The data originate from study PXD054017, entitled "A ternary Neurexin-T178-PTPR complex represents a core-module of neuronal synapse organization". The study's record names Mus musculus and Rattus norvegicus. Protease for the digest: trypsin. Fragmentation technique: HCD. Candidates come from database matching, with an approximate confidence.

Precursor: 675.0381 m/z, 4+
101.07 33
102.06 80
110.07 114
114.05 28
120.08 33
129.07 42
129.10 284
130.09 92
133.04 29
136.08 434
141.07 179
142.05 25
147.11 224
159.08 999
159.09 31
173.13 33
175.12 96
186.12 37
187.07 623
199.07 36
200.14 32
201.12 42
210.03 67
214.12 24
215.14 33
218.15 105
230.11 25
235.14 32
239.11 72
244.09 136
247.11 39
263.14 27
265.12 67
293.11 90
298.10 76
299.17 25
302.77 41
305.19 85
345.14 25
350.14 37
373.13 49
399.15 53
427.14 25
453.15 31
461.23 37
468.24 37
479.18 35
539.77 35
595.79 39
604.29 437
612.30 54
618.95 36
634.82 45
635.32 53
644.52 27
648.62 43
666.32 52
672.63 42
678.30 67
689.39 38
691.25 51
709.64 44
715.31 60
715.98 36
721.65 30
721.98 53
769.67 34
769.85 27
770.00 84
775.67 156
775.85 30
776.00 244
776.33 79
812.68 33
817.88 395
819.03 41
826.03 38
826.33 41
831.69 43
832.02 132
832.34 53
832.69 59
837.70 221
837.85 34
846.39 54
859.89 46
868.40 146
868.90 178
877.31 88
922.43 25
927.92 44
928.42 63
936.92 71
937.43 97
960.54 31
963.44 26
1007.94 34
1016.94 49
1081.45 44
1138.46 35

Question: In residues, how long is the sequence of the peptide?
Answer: 23 residues long.

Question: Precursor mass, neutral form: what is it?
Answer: (m/z − 1.00728) × 4 = 2696.123 Da.

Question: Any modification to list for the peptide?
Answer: Yes. The peptide carries the following: carbamidomethylation on C7.

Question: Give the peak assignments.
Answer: y1 +K (147.11), y2 +A (218.15), y3 +S (305.19), y4 +Y (468.24), y6 +GS (612.30), y8 +YF (922.43), y9 2+ +R (539.77), y10 2+ +E (604.29), y14 2+ (817.88), y15 2+ +T (868.40), y16 2+ +H (936.92), y17 2+ +C(cam) (1016.94), y17 3+ (678.30), y18 2+ +E (1081.45), y19 3+ +Y (775.67), y21 3+ +GE (837.70), b2 +DA (187.07), b3 +G (244.09), b4 +E (373.13), y1-H2O (129.10), y1-NH3 (130.09), y2-H2O (200.14), y2-NH3 (201.12), y15-NH3 2+ (859.89), y16-H2O 2+ (927.92), y16-NH3 2+ (928.42), y17-H2O 2+ (1007.94), a2 (159.08), a4 (345.14), internal AG-CO (101.07), internal AG (129.07), internal HT (239.11), internal EY-CO (265.12), internal EY (293.11), internal C(cam)H (298.10), internal GEY (350.14), internal C(cam)HT (399.15), internal EC(cam)H (427.14), internal YEC(cam) (453.15), internal GEYE (479.18), immonium E (102.06), immonium H (110.07), immonium F (120.08), immonium C(cam) (133.04), immonium Y (136.08), y19 3+ isotope (776.00), y15 2+ isotope (868.90)

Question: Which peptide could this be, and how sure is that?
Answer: DAGEYEC(cam)HTPNTDERYFGSYSAK
Chance of being right: 0.99
Alternatives: none found

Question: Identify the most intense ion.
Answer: That peak, m/z 159.08, is a2: the first 2 residues (DA), charge 1+, minus CO.